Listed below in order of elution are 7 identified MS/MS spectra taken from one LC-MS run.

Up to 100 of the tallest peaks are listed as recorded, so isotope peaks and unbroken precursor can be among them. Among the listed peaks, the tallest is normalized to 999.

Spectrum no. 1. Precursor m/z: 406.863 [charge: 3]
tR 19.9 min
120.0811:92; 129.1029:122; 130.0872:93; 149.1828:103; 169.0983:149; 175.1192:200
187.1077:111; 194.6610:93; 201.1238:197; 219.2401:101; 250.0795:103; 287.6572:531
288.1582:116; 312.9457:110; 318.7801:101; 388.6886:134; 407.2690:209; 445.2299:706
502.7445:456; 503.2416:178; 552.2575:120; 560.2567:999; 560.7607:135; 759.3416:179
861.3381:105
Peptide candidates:
1) VDDISDNERR, 99%
Calculated mass: 1217.5636 Da
Protein: Structural maintenance of chromosomes protein 3 (smc-3, B2FDA8)
Organism: Caenorhabditis elegans
Order not fixed by the main ion series: S5-D6, N7-R9
Fragment ions: y9^2 at 560.2567, y7^2 at 445.2299, y4^2 at 287.6572, y8^2 at 502.7445, y1 at 175.1192, int(IS) at 201.1238, y6-17 at 759.3416, y8^2 13C at 503.2416, y9^2 13C at 560.7607, y6^2 at 388.6886, y4^2 13C at 288.1582, a2 at 187.1077

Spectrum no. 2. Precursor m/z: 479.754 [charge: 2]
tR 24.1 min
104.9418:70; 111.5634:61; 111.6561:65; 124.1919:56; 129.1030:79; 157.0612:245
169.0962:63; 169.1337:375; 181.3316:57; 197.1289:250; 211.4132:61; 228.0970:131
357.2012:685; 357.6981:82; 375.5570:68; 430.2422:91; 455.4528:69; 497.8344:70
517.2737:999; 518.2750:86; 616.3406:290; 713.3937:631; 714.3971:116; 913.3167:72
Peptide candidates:
1) SSAPVSAPSR, 90%
Calculated mass: 957.4880 Da
Protein: GYF domain-containing protein gyf-1 (gyf-1, Q09237)
Organism: Caenorhabditis elegans
Order not fixed by the main ion series: S1-A3, A7-R10
Fragment ions: y5 at 517.2737, y7^2 at 357.2012, y7 at 713.3937, int(PV-28) at 169.1337, y6 at 616.3406, int(PV) at 197.1289, b2-18 at 157.0612, b3-18 at 228.0970, y7 13C at 714.3971, y4 at 430.2422, y5 13C at 518.2750, int(AP) at 169.0962

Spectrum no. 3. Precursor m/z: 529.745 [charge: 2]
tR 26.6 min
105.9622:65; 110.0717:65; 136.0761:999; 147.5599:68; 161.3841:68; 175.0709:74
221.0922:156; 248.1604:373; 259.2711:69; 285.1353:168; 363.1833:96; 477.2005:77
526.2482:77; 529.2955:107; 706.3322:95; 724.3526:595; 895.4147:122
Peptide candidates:
1) YGNPTYDTK, 99%
Calculated mass: 1057.4716 Da
Protein: ATP-dependent RNA helicase A (rha-1, Q22307)
Organism: Caenorhabditis elegans
Order not fixed by the main ion series: P4-T5, T8-K9
Fragment ions: imm. Y at 136.0761, y6 at 724.3526, y2 at 248.1604, b2 at 221.0922, y8 at 895.4147, y3 at 363.1833, y6-18 at 706.3322, int(PTYD) at 477.2005, y4 at 526.2482

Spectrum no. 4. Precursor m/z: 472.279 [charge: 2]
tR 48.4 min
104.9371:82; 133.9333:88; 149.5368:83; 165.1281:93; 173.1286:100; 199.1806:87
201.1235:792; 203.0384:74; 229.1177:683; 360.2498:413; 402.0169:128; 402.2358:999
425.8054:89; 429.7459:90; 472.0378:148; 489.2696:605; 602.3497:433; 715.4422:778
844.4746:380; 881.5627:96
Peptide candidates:
1) VEILSPGTK, 99%
Calculated mass: 942.5386 Da
Protein: RSD-2 domain-containing protein (rsd-2, Q9XUE3)
Organism: Caenorhabditis elegans
Order not fixed by the main ion series: P6-K9
Fragment ions: y4 at 402.2358, a2 at 201.1235, y7 at 715.4422, b2 at 229.1177, y5 at 489.2696, y6 at 602.3497, y8 at 844.4746

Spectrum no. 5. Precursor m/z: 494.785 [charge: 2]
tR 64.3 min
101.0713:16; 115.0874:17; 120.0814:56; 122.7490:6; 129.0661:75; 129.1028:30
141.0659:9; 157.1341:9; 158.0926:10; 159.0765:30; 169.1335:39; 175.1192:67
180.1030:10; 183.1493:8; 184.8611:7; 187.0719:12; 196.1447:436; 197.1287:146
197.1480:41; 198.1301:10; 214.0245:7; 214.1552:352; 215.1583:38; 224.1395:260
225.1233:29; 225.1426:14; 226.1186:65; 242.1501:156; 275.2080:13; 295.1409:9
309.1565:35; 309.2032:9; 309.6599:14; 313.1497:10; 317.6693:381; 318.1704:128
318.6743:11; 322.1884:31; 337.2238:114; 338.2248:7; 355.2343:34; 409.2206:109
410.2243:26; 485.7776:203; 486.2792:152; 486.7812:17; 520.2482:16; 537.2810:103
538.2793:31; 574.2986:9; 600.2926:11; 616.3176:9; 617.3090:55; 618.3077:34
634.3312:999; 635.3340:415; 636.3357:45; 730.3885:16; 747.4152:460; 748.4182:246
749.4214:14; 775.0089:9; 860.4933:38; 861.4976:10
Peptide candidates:
1) QILPQSFR, 99%
Calculated mass: 987.5502 Da
Protein: RanBP2-type domain-containing protein (npp-7, P91457)
Organism: Caenorhabditis elegans
Order not fixed by the main ion series: none
Fragment ions: y5 at 634.3312, y6 at 747.4152, y5 13C at 635.3340, y5^2 at 317.6693, a2 at 214.1552, b2-18 at 224.1395, y6 13C at 748.4182, parent-18^2 at 485.7776, b2 at 242.1501, parent-18^2 13C at 486.2792, y5^2 13C at 318.1704, b3-18 at 337.2238, y3 at 409.2206, y4 at 537.2810, y1 at 175.1192, int(PQ) at 226.1186, imm. F at 120.0814, y5-17 at 617.3090, y5 13C2 at 636.3357, y7 at 860.4933, a2 13C at 215.1583, y5-17^2 at 309.1565, b3 at 355.2343, y5-17 13C at 618.3077, y2 at 322.1884, y4 13C at 538.2793, b2-17 at 225.1233, y3 13C at 410.2243, parent-18^2 13C2 at 486.7812, y6-17 at 730.3885, y4-17 at 520.2482, a1 at 101.0713, b2-18 13C at 225.1426, y6 13C2 at 749.4214, y5-17^2 13C at 309.6599, y5^2 13C2 at 318.6743, y1-17 at 158.0926, int(PQS) at 313.1497, y7 13C at 861.4976, y5-18 at 616.3176, int(PQS-18) at 295.1409, b3-18 13C at 338.2248

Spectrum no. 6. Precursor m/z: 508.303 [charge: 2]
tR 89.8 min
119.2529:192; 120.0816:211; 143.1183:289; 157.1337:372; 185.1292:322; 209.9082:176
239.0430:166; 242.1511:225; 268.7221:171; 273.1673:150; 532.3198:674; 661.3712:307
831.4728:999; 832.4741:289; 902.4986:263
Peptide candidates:
1) IAGIEPIFR, 99%
Calculated mass: 1014.5862 Da
Protein: RING-type domain-containing protein (CELE_Y57A10A.31, Q9NA71)
Organism: Caenorhabditis elegans
Order not fixed by the main ion series: P6-R9
Fragment ions: y7 at 831.4728, y4 at 532.3198, a2 at 157.1337, b2 at 185.1292, y5 at 661.3712, y7 13C at 832.4741, y8 at 902.4986, b3 at 242.1511, imm. F at 120.0816

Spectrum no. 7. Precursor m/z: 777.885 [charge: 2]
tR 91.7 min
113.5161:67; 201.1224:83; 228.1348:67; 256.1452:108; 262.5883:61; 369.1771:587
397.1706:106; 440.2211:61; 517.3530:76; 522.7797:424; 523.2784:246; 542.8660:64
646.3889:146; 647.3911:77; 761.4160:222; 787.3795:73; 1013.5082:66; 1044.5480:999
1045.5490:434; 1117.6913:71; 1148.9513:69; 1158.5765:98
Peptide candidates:
1) (-17.03)-QGDINPWDETLRK, 90%
Calculated mass: 1553.7474 Da
Protein: Mitotic checkpoint serine/threonine-protein kinase bub-1 (bub-1, Q21776)
Organism: Caenorhabditis elegans
Order not fixed by the main ion series: Q1-I4, P6-W7, T10-K13
Fragment ions: y8 at 1044.5480, a4 at 369.1771, y8 13C at 1045.5490, y8^2 at 522.7797, y8^2 13C at 523.2784, y6 at 761.4160, y5 at 646.3889, b4 at 397.1706, y9 at 1158.5765, y5 13C at 647.3911, y4 at 517.3530, int(IN) at 228.1348

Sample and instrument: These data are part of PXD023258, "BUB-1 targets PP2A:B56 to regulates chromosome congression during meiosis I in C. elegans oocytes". The sample analysed here came from Caenorhabditis elegans. Proteolysis was carried out with trypsin. Acquired on Q Exactive Plus.